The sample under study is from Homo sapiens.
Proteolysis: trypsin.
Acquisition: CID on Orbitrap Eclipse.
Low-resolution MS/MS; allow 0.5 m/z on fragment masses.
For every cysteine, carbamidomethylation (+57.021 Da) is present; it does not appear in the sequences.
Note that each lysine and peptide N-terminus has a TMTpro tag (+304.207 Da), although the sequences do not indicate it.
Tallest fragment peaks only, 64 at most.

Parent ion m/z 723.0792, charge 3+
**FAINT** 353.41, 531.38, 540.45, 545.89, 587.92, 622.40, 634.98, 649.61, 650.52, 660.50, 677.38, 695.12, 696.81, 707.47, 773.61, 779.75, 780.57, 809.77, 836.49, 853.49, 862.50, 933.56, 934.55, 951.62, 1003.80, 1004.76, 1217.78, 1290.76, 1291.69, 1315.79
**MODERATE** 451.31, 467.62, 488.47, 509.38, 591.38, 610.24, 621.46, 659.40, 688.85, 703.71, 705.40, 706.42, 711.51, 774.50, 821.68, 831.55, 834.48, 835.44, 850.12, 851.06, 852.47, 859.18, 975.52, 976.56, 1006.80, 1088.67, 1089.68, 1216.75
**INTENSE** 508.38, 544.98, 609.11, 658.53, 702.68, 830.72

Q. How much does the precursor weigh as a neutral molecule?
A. 2166.216 Da, found by subtracting 1.00728 from the m/z and multiplying the difference by 3.

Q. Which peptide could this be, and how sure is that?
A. VNTENLLQVENTGK, probability 0.99

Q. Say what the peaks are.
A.
  451.31 y1+
  508.38 y2+
  852.47 y5+
  951.62 y6+
  540.45 y7++
  862.50 b5+
  975.52 b6+
  488.47 b6++
  1088.67 b7+
  544.98 b7++
  1216.75 b8+
  609.11 b8++
  1315.79 b9+
  658.53 b9++
  830.72 b12++
  705.40 y4-H2O+
  835.44 y5-NH3+
  933.56 y6-H2O+
  934.55 y6-NH3+
  821.68 b12-H2O++
  850.12 b13-H2O++
  834.48 y5-H2O+ or a5+
  509.38 y2+ 13C
  836.49 y5-NH3+ 13C
  853.49 y5+ 13C
  976.56 b6+ 13C
  1089.68 b7+ 13C
  1217.78 b8+ 13C

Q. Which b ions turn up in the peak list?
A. b5, b6, b7, b8, b9 and b12.

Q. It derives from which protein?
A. Phenazine biosynthesis-like domain-containing protein (PBLD, P30039), residues 179 to 192.

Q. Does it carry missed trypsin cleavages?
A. Zero.